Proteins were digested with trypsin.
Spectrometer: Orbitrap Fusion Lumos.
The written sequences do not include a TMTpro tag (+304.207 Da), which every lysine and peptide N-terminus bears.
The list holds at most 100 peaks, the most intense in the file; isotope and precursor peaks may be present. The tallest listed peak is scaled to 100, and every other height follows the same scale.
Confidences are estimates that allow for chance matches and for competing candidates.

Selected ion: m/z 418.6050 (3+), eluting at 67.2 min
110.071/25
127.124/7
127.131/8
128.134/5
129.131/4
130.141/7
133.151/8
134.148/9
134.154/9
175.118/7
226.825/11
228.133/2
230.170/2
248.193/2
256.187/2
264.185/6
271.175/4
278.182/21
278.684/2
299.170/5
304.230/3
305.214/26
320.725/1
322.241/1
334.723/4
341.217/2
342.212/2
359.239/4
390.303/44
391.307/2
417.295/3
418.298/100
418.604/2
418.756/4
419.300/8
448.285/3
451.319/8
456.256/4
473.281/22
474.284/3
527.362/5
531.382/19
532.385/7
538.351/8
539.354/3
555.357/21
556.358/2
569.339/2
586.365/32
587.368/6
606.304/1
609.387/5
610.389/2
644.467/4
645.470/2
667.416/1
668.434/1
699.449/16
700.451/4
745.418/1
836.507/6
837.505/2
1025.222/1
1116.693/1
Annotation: y1+ (175.118), y3+ (359.239), y4+ (473.281), y5+ (586.365), y6+ (699.449), y7+ (836.507), b2+ (555.357), b2++ (278.182), b3+ (668.434), b3++ (334.723), b5++ (448.285), y2-NH3+ (271.175), y3-NH3+ (342.212), y4-NH3+ (456.256), y5-NH3+ (569.339), a1+ (390.303), a2+ (527.362), prec+++ (418.604), internal LN (228.133), internal LNA (299.170), internal LLN (341.217), Imm-H (110.071), intact tag (305.214), tag reporter (127.124), tag reporter (127.131), tag reporter (128.134), tag reporter (129.131), tag reporter (130.141), tag reporter (133.151), tag reporter (134.148), tag reporter (134.154), b2++ 13C (278.684), a1+ 13C (391.307), y4+ 13C (474.284), b2+ 13C (556.358), y5+ 13C (587.368), y6+ 13C (700.451), y7+ 13C (837.505)
Leading candidate: IHLLNALR [0.99]
Formula: C51[13C]7H101N15[15N]2O13; Calculated mass: 1252.7940 Da; Mass error: -0.7 ppm; Precursor neutral mass: 1252.793 Da; Order taken from the database: A6-L7